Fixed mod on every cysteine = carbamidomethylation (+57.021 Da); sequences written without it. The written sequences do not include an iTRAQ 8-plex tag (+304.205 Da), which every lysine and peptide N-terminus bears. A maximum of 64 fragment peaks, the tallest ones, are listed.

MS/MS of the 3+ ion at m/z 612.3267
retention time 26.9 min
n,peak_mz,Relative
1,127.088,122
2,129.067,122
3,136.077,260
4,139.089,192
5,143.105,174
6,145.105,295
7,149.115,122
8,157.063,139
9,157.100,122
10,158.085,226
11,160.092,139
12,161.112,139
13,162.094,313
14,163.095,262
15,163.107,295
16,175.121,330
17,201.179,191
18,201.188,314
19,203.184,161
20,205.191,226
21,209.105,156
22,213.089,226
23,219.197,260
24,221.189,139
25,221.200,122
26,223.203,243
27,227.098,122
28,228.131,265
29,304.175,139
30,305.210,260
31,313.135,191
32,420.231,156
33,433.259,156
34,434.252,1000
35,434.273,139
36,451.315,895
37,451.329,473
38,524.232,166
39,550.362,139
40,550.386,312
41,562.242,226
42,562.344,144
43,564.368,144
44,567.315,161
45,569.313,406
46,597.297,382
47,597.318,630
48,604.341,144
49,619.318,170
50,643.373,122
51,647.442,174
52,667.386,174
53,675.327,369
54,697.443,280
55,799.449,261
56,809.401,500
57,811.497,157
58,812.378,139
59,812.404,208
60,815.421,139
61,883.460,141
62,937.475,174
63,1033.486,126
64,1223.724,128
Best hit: EYPDQNSFVK
P(correct): 99%
Also possible: nothing close
Calculated monoisotopic mass: 1833.9722 Da | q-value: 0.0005 | From protein: Receptor interacting serine/threonine kinase 1 (RIPK1, A0ABI7ZQ56) | Residues: 308-317 | Observed mass: 1833.958 Da
What each peak is:
immonium Y 136.077
whole tag 305.210
b1 434.252
y1 451.315
y2 550.386
a2 569.313
b2 597.318
y3 697.443
b4 809.401
b5 937.475
b6-H2O 1033.486

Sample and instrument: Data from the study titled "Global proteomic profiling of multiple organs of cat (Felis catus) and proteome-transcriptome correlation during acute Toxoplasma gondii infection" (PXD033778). The sample was obtained from Felis catus. For digestion, trypsin was used. Recorded on TripleTOF 5600.